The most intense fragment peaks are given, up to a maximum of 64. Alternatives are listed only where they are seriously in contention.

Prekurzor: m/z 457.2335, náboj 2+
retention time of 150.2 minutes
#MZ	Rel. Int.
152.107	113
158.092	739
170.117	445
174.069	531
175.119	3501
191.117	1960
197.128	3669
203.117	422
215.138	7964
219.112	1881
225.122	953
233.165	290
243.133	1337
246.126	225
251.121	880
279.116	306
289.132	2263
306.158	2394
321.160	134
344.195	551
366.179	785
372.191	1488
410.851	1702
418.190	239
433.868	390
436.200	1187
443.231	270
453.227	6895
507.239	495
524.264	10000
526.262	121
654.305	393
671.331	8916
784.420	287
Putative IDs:
1. ELFAFMR - secure
PTMs: none; Molecular formula: C43H64N10O10S; Monoisotopic mass: 912.4528 Da; Precursor mass error: -0.3 ppm; Intensity explained: 86%; Cleavages seen: 6 of 6; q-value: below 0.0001; Taxon: Pseudomonas aeruginosa; Measured neutral mass: 912.452 Da; Order taken from the database: none
Marked peaks:
158.092 y1-NH3
175.119 y1
191.117 int. FA-CO
215.138 a2
219.112 int. FA
225.122 b2-H2O
243.133 b2
251.121 int. FM-CO
279.116 int. FM
289.132 y2-NH3
306.158 y2
366.179 int. FAF
372.191 b3-H2O
436.200 y3-NH3
443.231 b4-H2O
453.227 y3
507.239 y4-NH3
524.264 y4
654.305 y5-NH3
671.331 y5
784.420 y6

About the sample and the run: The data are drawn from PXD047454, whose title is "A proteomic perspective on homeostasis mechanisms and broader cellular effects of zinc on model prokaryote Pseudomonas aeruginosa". The specimen is from Pseudomonas aeruginosa PAO1. Conditions of this sample: material: cells; medium: M9 minimal medium; time: 16 h (mid-log phase). The digestion used trypsin. Which instrument? Q Exactive.